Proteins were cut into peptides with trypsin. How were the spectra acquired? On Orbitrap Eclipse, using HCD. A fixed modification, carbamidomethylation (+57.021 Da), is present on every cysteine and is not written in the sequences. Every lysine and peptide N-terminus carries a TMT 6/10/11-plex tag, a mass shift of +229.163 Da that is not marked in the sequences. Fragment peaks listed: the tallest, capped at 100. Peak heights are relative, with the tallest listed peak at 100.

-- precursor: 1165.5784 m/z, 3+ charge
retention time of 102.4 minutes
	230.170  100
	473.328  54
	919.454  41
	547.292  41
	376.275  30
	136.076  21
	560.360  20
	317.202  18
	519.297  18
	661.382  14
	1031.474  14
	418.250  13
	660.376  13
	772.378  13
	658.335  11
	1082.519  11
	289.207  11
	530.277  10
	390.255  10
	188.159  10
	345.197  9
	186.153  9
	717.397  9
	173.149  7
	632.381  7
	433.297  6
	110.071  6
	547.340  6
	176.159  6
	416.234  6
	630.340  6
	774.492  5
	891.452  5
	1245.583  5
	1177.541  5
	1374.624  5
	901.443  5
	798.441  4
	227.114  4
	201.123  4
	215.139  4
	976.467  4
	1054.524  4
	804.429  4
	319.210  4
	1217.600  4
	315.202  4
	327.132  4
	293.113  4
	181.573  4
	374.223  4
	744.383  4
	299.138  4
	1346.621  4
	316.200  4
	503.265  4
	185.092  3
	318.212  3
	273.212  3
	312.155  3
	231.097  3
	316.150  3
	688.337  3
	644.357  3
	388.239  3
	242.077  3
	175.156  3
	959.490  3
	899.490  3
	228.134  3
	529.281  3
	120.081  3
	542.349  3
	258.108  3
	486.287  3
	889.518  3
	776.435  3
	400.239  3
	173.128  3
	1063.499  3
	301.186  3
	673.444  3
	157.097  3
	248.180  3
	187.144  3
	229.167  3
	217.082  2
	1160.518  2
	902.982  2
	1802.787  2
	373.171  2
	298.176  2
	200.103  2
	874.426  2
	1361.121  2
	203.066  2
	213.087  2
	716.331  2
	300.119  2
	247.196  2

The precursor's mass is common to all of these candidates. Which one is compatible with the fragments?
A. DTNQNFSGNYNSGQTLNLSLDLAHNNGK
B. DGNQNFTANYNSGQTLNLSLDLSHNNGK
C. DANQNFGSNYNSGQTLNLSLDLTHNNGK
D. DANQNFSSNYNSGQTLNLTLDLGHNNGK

C, i.e. DANQNFGSNYNSGQTLNLSLDLTHNNGK. The matched b and y ions number 7 for A, 6 for B, 15 for C and 11 for D.

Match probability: 0.99
Ions assigned: {"376.275": "y1", "433.297": "y2", "547.340": "y3", "661.382": "y4", "798.441": "y5", "899.490": "y6", "345.197": "b1", "416.234": "b2", "530.277": "b3", "658.335": "b4", "772.378": "b5", "919.454": "b6", "976.467": "b7", "1063.499": "b8", "1177.541": "b9", "644.357": "y4-NH3", "901.443": "b6-H2O", "1160.518": "b9-NH3", "317.202": "a1", "388.239": "a2", "630.340": "a4", "744.383": "a5", "891.452": "a6", "316.150": "int SLD", "110.071": "immonium H", "120.081": "immonium F", "136.076": "immonium Y", "230.170": "cleaved tag"}
Likely also present: STELGSDYYELSDSRGSAQESLDTISPK [z=3] - b2 418.250, y2 473.328, b3 547.292, y3 560.360, b4 660.376, y4 673.444, b5 717.397, y5 774.492, b6 804.429, y6 889.518, b8 1082.519, b9 1245.583, b10 1374.624